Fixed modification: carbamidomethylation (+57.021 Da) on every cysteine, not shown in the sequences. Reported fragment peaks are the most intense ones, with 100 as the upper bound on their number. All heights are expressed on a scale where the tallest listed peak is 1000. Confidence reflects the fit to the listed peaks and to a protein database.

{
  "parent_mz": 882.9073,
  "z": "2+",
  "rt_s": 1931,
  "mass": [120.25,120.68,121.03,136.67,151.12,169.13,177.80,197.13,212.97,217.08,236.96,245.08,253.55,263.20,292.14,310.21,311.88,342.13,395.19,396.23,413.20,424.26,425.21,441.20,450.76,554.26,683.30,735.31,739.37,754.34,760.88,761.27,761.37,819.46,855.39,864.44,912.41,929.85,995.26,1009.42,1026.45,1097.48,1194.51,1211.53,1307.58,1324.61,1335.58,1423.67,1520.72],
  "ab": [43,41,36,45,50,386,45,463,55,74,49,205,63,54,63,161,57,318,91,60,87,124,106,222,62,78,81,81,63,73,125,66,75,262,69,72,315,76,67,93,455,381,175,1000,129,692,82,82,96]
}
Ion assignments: 169.13 [internal-PV-CO]; 197.13 [internal-PV]; 217.08 [a2+]; 245.08 [b2+]; 310.21 [internal-PVI]; 342.13 [b3+]; 413.20 [a4+]; 424.26 [internal-PVIN]; 425.21 [y3+]; 441.20 [b4+]; 554.26 [y4+]; 683.30 [y5+]; 754.34 [y6+]; 760.88 [y14++]; 855.39 [y7+]; 912.41 [y8+]; 1009.42 [y9-NH3+]; 1026.45 [y9+]; 1097.48 [y10+]; 1211.53 [y11+]; 1307.58 [y12-NH3+]; 1324.61 [y12+]; 1423.67 [y13+]; 1520.72 [y14+]
ID: DEPVINANGTAEEYSR
How sure: 99%
Chemical formula: C73H113N21O30
Monoisotopic mass: 1763.7962 Da
Error: +2.2 ppm
Intensity explained: 76%
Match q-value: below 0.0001

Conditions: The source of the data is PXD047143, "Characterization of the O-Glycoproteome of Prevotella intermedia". Organism(s): Prevotella intermedia ATCC 25611 = DSM 20706. The digestion used trypsin. Measured on Orbitrap Fusion Lumos.